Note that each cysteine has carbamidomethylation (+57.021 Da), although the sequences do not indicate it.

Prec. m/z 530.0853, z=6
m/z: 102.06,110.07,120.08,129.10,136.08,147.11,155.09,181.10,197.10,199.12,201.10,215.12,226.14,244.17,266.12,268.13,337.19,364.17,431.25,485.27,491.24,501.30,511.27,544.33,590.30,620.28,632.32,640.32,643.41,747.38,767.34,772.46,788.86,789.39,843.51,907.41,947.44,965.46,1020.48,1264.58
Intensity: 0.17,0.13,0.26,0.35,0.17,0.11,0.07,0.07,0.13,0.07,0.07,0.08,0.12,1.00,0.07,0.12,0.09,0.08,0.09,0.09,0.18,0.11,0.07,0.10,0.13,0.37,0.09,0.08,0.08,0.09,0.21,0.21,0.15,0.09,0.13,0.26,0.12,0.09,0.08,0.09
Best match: HQPQEFPTYVEPTNDEICEAFRKDPK
Confidence: fairly confident
Runners-up: none close
Mods: only the fixed ones | Chemical formula: C140H207N37O46S | Calculated monoisotopic mass: 3174.4717 Da | Backbone bonds with an ion: 9 of 25 | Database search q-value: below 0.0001
Peak annotations:
ion	m/z
imm H	110.07
imm F	120.08
y1-18	129.10
imm Y	136.08
y1	147.11
y2	244.17
b2	266.12
y7(2+)	431.25
b4	491.24
b5	620.28
y10(2+)	632.32
b6	767.34
b8-18	947.44
b8	965.46

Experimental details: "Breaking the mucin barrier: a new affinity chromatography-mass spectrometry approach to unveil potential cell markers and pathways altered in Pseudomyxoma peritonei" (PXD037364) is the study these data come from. The study covers Homo sapiens and Trypanosoma cruzi cruzi. Mucin homogenised, Con A then albumin/IgG depletion columns, acetone precipitation, EasyPep trypsin digestion; nanoLC on TripleTOF 6600+, pooled DDA runs for spectral library, samples by SWATH DIA. Proteins were digested with trypsin. The measurements were made on TripleTOF 6600.